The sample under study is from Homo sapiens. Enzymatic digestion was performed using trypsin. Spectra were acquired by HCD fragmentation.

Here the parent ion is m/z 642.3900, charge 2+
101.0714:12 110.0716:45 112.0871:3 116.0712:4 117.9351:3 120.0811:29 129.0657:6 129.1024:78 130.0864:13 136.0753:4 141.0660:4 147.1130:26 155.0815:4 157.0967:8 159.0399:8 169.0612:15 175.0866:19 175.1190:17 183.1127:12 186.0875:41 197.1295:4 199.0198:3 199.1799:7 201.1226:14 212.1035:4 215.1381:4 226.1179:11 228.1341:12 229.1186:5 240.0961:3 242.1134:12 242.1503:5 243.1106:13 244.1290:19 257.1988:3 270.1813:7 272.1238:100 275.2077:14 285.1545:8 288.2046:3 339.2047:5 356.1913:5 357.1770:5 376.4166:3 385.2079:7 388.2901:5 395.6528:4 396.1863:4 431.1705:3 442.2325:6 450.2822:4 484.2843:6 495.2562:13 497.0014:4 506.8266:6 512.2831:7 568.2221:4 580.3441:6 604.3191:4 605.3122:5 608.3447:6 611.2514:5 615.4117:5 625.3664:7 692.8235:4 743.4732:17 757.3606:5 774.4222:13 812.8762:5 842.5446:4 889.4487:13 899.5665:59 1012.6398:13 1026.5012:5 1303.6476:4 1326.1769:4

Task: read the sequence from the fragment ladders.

The precursor at m/z 642.3900 with charge 2+ has a neutral mass of 1282.765 Da.

Series: y; read from: C-terminus; start: water plus a proton (19.018):
y1 147.1130: +128.0952 = K
y2 275.2077: +128.0947 = K
y3 388.2901: +113.0824 = L/I
y5 615.4117: +227.1216 = tentatively A + R, or L/I + N, or Q + V, order unknown
y6 743.4732: +128.0615 = Q
y7 842.5446: +99.0714 = V
y8 899.5665: +57.0219 = G
y9 1012.6398: +113.0733 = L/I
Gap from the last y ion to MH+: 271.13 = tentatively D + R, order unknown

For the b series, read from the N-terminus and start from a proton (1.007):
b1 159.0399: +158.0326 = D with the terminal +43.01
b2 272.1238: +113.0839 = L/I
b3 385.2079: +113.0841 = L/I
b4 442.2325: +57.0246 = G

Sequence with mass gaps: (+43.01)-DLLGVQ{227.1216}LKK. Read L as L or I.

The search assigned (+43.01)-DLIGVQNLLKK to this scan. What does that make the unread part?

- NL: calculated 227.127, observed 227.1216
Its calculated mass is 1282.761 Da, and the precursor gives 1282.765.

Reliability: very high
Labelled peaks: 147.1130 [y1], 275.2077 [y2], 388.2901 [y3], 615.4117 [y5], 743.4732 [y6], 842.5446 [y7], 899.5665 [y8], 450.2822 [y8²⁺], 1012.6398 [y9], 506.8266 [y9²⁺], 159.0399 [b1], 272.1238 [b2], 385.2079 [b3], 442.2325 [b4], 129.1024 [y1-H2O], 130.0864 [y1-NH3], 257.1988 [y2-H2O], 244.1290 [a2], 270.1813 [IGV internal], 285.1545 [GVQ internal], 356.1913 [QNL internal], 101.0714 [immonium Q]